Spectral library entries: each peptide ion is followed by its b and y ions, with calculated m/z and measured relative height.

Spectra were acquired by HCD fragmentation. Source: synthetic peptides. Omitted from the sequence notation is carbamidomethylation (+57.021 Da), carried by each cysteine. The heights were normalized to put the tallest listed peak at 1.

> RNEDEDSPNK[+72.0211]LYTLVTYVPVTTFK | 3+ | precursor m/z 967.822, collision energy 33
147.113, 0.72 <y1>
258.114, 0.10 <b4++>
298.176, 0.18 <y5++>
395.229, 0.17 <y3>
496.277, 0.24 <y4>
629.271, 0.84 <b10++>
644.263, 0.13 <b5>
685.813, 0.19 <b11++>
692.398, 1.00 <y6>
759.290, 0.32 <b6>
791.466, 0.16 <y7>
846.322, 0.22 <b7>
954.529, 0.14 <y8>
1028.572, 0.14 <y17++>
1055.577, 0.42 <y9>
1154.646, 0.32 <y10>
1257.534, 0.36 <b10>
1370.618, 0.18 <b11>

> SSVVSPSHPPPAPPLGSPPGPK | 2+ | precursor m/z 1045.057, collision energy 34
147.113, 0.05 <y1>
244.166, 0.11 <y2>
274.140, 0.10 <b3>
301.187, 0.08 <y3>
373.208, 0.11 <b4>
398.240, 0.16 <y4>
460.240, 0.08 <b5>
495.293, 0.72 <y5>
606.343, 0.21 <y13++>
639.346, 0.06 <y7>
654.869, 0.20 <y14++>
754.399, 0.07 <b16++>
781.384, 0.30 <b8>
815.441, 0.17 <y17++>
858.957, 0.08 <y18++>
908.491, 0.07 <y19++>
946.536, 0.32 <y10>
1114.625, 0.18 <y12>
1143.579, 0.15 <b12>
1211.678, 0.37 <y13>
1308.731, 1.00 <y14>
1594.822, 0.07 <b17>

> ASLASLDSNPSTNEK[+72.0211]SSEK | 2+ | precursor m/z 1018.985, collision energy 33
147.113, 0.04 <y1>
159.076, 0.06 <b2>
272.160, 0.21 <b3>
343.198, 0.11 <b4>
363.187, 0.06 <y3>
430.230, 0.10 <b5>
450.219, 0.17 <y4>
650.336, 0.13 <y5>
658.341, 0.04 <b7>
779.378, 0.15 <y6>
893.421, 0.11 <y7>
994.469, 0.13 <y8>
1081.501, 0.07 <y9>
1178.554, 1.00 <y10>
1292.596, 0.18 <y11>
1379.629, 0.22 <y12>
1494.655, 0.26 <y13>
1607.740, 0.08 <y14>
1694.771, 0.10 <y15>

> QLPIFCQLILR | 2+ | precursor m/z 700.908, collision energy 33
175.119, 0.12 <y1>
242.150, 0.10 <b2>
288.203, 0.07 <y2>
339.203, 0.04 <b3>
401.287, 0.04 <y3>
475.268, 0.01 <y7++>
514.371, 0.05 <y4>
580.336, 0.16 <y9++>
642.430, 0.06 <y5>
759.386, 0.03 <b6>
802.460, 0.23 <y6>
949.529, 0.61 <y7>
1062.613, 0.13 <y8>
1159.666, 1.00 <y9>

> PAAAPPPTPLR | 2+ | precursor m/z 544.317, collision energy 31
169.097, 0.39 <b2>
175.119, 0.24 <y1>
240.134, 0.66 <b3>
311.171, 0.34 <b4>
340.708, 0.08 <y6++>
385.256, 0.02 <y3>
389.235, 0.37 <y7++>
408.224, 0.06 <b5>
505.277, 0.02 <b6>
583.356, 0.12 <y5>
602.330, 0.11 <b7>
680.409, 0.18 <y6>
777.462, 1.00 <y7>
800.430, 0.01 <b9>
848.499, 0.06 <y8>
913.514, 0.01 <b10>
919.536, 0.13 <y9>

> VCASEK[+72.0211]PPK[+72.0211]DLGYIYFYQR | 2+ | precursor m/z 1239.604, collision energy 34
175.119, 0.45 <y1>
303.178, 0.12 <y2>
466.241, 0.18 <y3>
613.309, 0.19 <y4>
776.373, 0.22 <y5>
817.914, 0.08 <y12++>
866.441, 0.88 <y13++>
889.457, 0.16 <y6>
1052.520, 0.11 <y7>
1109.542, 0.22 <y8>
1222.625, 0.49 <y9>
1337.652, 0.29 <y10>
1634.821, 0.27 <y12>
1702.836, 0.09 <b14>
1731.874, 1.00 <y13>

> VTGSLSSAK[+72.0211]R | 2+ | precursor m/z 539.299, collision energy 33
175.119, 0.34 <y1>
201.123, 0.63 <b2>
258.145, 0.05 <b3>
345.177, 0.10 <b4>
375.235, 0.06 <y2>
410.730, 0.01 <y7++>
446.272, 0.12 <y3>
458.261, 0.02 <b5>
533.304, 0.36 <y4>
620.336, 1.00 <y5>
733.420, 0.28 <y6>
820.452, 0.11 <y7>
877.474, 0.66 <y8>
978.521, 0.14 <y9>

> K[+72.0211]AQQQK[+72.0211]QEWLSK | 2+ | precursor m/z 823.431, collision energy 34
147.113, 0.33 <y1>
234.145, 1.00 <y2>
272.160, 0.60 <b2>
347.229, 0.42 <y3>
400.219, 0.59 <b3>
528.278, 0.21 <b4>
533.308, 0.41 <y4>
656.336, 0.17 <b5>
662.351, 0.31 <y5>
790.409, 0.43 <y6>
856.452, 0.08 <b6>
990.525, 0.37 <y7>
1113.553, 0.08 <b8>
1118.584, 0.32 <y8>
1246.643, 0.23 <y9>
1374.701, 0.20 <y10>
1445.738, 0.20 <y11>

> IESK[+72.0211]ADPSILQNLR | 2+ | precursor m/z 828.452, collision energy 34
175.119, 0.31 <y1>
243.134, 0.16 <b2>
288.203, 0.09 <y2>
643.389, 0.08 <y5>
813.399, 0.06 <b7>
940.557, 1.00 <y8>
1055.584, 0.31 <y9>
1126.599, 0.30 <b10>
1126.621, 0.30 <y10>
1413.770, 0.07 <y12>

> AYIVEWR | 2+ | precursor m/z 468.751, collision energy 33
175.119, 0.32 <y1>
235.108, 0.48 <b2>
348.192, 0.09 <b3>
361.198, 0.64 <y2>
490.241, 0.34 <y3>
589.309, 0.93 <y4>
702.393, 1.00 <y5>
865.457, 0.05 <y6>

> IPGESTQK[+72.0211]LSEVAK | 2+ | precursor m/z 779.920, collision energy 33
147.113, 0.18 <y1>
211.144, 0.07 <b2>
218.150, 0.25 <y2>
268.166, 0.03 <b3>
317.218, 0.12 <y3>
397.208, 0.07 <b4>
446.261, 0.07 <y4>
457.235, 0.08 <b8++>
484.240, 0.02 <b5>
487.779, 0.01 <y8++>
513.777, 0.02 <b9++>
533.293, 0.22 <y5>
538.303, 0.02 <y9++>
557.293, 0.02 <b10++>
581.819, 0.01 <y10++>
585.288, 0.01 <b6>
646.377, 0.17 <y6>
674.851, 0.01 <y12++>
713.346, 0.04 <b7>
723.378, 1.00 <y13++>
846.493, 0.18 <y7>
913.463, 0.18 <b8>
974.552, 0.09 <y8>
1026.547, 0.06 <b9>
1075.599, 0.13 <y9>
1113.579, 0.01 <b10>
1162.631, 0.26 <y10>
1242.621, 0.06 <b11>
1291.674, 0.09 <y11>
1341.690, 0.01 <b12>
1348.695, 0.37 <y12>
1445.748, 0.10 <y13>